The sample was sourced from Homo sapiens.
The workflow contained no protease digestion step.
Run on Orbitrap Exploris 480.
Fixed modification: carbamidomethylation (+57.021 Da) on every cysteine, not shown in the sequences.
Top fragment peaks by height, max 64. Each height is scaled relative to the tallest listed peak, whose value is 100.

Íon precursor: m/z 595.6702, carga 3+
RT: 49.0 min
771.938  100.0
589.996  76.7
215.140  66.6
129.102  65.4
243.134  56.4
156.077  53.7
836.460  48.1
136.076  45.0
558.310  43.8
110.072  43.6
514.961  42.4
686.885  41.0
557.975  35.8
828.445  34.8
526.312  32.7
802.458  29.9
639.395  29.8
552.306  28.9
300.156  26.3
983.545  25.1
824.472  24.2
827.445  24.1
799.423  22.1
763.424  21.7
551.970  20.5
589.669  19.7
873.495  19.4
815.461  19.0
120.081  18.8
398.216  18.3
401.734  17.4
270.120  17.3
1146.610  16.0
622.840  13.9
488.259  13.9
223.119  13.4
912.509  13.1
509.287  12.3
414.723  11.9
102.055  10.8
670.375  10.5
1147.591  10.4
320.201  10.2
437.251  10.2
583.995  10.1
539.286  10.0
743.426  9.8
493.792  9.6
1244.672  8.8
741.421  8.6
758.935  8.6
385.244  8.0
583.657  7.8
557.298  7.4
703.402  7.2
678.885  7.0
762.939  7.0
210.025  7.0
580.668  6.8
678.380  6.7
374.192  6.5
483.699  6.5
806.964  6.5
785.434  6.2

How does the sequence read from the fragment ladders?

The precursor ion at m/z 595.6702 carries charge 3+, so its neutral mass is 1783.989 Da.

y-ion ladder, read starting at the C-terminus, from H2O plus a proton (19.018):
y1 156.077: +137.059 = H
y2 270.120: +114.043 = N
y3 398.216: +128.096 = K
y4 526.312: +128.096 = K
y5 639.395: +113.083 = L/I
y6 802.458: +163.063 = Y
y7 873.495: +71.037 = A
y? 1244.672: +371.177 = unidentified residues
Going from the last y ion to the whole peptide (MH+): 540.32 = unidentified residues

The b-ion series, read from the N-terminus, with a start of 1.007 (one proton):
b2 243.134: +242.127 = possibly E + L/I, or K + N (order not shown)
b3 300.156: +57.022 = G
b? 670.375: +370.219 = unidentified residues
b? 799.423: +129.048 = E
b? 912.509: +113.086 = L/I
b? 983.545: +71.036 = A
b? 1146.610: +163.065 = Y

Across the two ladders, b 300.156 to the complement of y 1244.672: 241.18 = possibly K + L/I (order not shown)
Across the two ladders, b 670.375 to the complement of y 1244.672: 129.04 = E

These steps get as far as {242.127}G{241.18}EELAYLKKNH, leaving the gaps open. Leu and Ile weigh the same, so both are written L.

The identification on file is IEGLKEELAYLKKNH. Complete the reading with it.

242.127: IE, 242.127 by calculation
241.18: LK, 241.179 by calculation
Its calculated mass is 1783.983 Da, and the precursor gives 1783.989.

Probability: 0.99
Fragment ions: y1 = 156.08, y2 = 270.12, y3 = 398.22, y4 = 526.31, y5 = 639.40, y5 2+ = 320.20, y6 = 802.46, y6 2+ = 401.73, y7 = 873.50, y7 2+ = 437.25, y8 2+ = 493.79, y9 2+ = 558.31, y10 = 1244.67, y10 2+ = 622.84, y11 2+ = 686.89, y12 2+ = 743.43, y13 2+ = 771.94, y13 3+ = 514.96, y14 2+ = 836.46, y14 3+ = 557.98, b2 = 243.13, b3 = 300.16, b6 = 670.38, b7 = 799.42, b8 = 912.51, b9 = 983.55, b10 = 1146.61, b14 2+ = 815.46, y4-NH3 = 509.29, y6-NH3 = 785.43, y13-H2O 2+ = 762.94, y13-NH3 2+ = 763.42, y14-H2O 2+ = 827.45, a2 = 215.14, parent-H2O 3+ = 589.67, parent-NH3 3+ = 590.00, E immonium = 102.06, H immonium = 110.07, Y immonium = 136.08